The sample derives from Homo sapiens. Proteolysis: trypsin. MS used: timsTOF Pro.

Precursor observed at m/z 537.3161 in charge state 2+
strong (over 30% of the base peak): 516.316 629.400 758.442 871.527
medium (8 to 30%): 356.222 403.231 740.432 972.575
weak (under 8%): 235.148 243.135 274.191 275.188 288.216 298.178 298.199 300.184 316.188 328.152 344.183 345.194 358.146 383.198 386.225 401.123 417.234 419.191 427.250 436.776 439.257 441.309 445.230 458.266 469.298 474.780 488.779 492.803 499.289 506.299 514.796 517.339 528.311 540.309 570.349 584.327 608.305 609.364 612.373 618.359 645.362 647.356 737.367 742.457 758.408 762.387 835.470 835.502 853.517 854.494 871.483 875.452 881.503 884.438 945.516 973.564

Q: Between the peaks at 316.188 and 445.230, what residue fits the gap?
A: Observed difference: 129.042. Matching residue: glutamate (E). Residue mass: 129.043.

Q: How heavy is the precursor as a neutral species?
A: It comes to 1072.618 Da, via (m/z − 1.00728) × 2.

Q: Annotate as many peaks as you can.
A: 274.19: y2 +VR, 403.23: y3 +E, 516.32: y4 +L, 629.40: y5 +L, 758.44: y6 +E, 871.53: y7 +L, 972.58: y8 +T, 316.19: b3 +TTL, 445.23: b4 +E, 499.29: y4-NH3, 612.37: y5-NH3, 740.43: y6-H2O, 853.52: y7-H2O, 854.49: y7-NH3, 298.18: b3-H2O, 540.31: b5-H2O, 881.50: b8-H2O, 417.23: a4, 528.31: precursor-H2O++, 243.14: int. LE, 344.18: int. TLE, 356.22: int. LEL

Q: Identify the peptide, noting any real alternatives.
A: TTLELLEVR, 99%